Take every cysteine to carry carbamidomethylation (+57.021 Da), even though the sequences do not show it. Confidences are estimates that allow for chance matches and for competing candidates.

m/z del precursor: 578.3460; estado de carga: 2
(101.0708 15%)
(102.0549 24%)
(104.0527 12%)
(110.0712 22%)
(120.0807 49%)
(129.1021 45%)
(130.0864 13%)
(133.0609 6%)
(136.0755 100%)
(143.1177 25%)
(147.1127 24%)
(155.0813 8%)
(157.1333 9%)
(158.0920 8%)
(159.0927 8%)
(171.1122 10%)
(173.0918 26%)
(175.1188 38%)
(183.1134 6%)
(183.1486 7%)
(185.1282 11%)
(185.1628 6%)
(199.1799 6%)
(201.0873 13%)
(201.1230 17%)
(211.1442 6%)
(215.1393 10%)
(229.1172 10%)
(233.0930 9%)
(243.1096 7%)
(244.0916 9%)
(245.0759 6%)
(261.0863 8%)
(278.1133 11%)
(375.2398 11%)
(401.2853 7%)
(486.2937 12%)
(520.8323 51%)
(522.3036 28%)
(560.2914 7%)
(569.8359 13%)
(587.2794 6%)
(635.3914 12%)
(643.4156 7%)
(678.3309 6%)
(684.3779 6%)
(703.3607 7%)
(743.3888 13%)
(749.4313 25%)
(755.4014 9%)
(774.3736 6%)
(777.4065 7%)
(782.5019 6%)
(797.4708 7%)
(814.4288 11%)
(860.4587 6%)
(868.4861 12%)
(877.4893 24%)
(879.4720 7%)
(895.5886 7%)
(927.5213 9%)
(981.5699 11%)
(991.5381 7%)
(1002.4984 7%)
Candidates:
1) DQLRLELIR [0.50]
2) DQLRLELLR [0.50]
Peak assignments (best match): y8++ 520.8323, y1 175.1188, imm. E 102.0549, imm. Q 101.0708, prec-NH3++ 569.8359, b7 868.4861, b8 981.5699, b2 244.0916, b6 755.4014, y1-NH3 158.0920, y3 401.2853, y5 643.4156

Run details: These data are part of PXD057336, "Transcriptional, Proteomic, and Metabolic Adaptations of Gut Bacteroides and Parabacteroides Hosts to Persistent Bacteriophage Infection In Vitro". The protease used was trypsin. These are HCD spectra acquired on Orbitrap Exploris 480.